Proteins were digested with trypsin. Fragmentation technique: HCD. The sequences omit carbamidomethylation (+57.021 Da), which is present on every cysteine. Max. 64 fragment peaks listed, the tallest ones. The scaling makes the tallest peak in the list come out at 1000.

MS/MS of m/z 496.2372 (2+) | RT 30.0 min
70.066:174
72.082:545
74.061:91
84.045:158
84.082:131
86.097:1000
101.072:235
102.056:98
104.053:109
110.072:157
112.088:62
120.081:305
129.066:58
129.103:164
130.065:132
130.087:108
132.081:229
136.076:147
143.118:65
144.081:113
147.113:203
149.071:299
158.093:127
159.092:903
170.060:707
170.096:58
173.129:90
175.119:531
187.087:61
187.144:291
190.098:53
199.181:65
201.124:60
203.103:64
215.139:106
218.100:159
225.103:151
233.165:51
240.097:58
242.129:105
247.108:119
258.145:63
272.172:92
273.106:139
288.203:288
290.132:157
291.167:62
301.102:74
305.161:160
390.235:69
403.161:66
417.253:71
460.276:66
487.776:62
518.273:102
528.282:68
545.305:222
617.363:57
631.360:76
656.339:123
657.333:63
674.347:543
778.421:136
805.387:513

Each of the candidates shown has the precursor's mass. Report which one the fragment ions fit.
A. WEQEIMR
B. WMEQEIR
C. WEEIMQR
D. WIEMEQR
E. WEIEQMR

Chosen: B (WMEQEIR). Matches among the b and y ions: 2 for A, 5 for B, 2 for C, 2 for D and 2 for E.

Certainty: 0.99
Fragment matches:
ion	m/z
imm(L/I)	86.10
imm(W)	159.09
y5	674.35
y1	175.12
y6	805.39
y2	288.20
imm(Q)	101.07
y4	545.31
imm(E-18)	84.05
a2	290.13
y1-17	158.09
y5-18	656.34
imm(M)	104.05
imm(E)	102.06
y4-17	528.28
imm(R-17)	112.09